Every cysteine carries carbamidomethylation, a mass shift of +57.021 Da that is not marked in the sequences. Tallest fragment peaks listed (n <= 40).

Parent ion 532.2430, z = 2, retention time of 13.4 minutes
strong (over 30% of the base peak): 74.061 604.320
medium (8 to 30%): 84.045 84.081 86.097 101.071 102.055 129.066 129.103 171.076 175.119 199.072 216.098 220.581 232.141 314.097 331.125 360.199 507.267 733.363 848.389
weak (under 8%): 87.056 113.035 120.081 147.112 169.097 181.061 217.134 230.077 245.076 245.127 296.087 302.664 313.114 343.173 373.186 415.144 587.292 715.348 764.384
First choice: TNDEPFQGR, 0.99
PTMs: none
Share of listed intensity explained: 76%
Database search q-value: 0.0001
Source protein: SCF-associated factor 1 (SAF1, P38352)
Species: Saccharomyces cerevisiae
Annotation: [(74.061, "a1+"), (84.045, "Imm-E-H2O"), (87.056, "Imm-N"), (101.071, "Imm-Q"), (102.055, "Imm-E"), (120.081, "Imm-F"), (175.119, "y1+"), (199.072, "b2-NH3+"), (216.098, "b2+"), (217.134, "int(PF-CO)"), (230.077, "int(ND)"), (232.141, "y2+"), (245.076, "int(DE)"), (245.127, "int(PF)"), (302.664, "y5++"), (313.114, "b3-H2O+"), (314.097, "b3-NH3+"), (331.125, "b3+"), (343.173, "y3-NH3+"), (360.199, "y3+"), (373.186, "int(PFQ)"), (507.267, "y4+"), (587.292, "y5-NH3+"), (604.320, "y5+"), (715.348, "y6-H2O+"), (733.363, "y6+"), (848.389, "y7+")]

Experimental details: The sample is from Saccharomyces cerevisiae. Experimental condition: strain: BY4741; material: anti-HA immunoprecipitate of cell lysate; genotype: rub1 deletion expressing HA-tagged yeast Rub1; treatment: anti-HA immunoprecipitation; medium: YPD; extract: in-gel tryptic digest. Proteolytic enzyme: trypsin. Fragmentation by HCD; spectra measured on Q Exactive HF.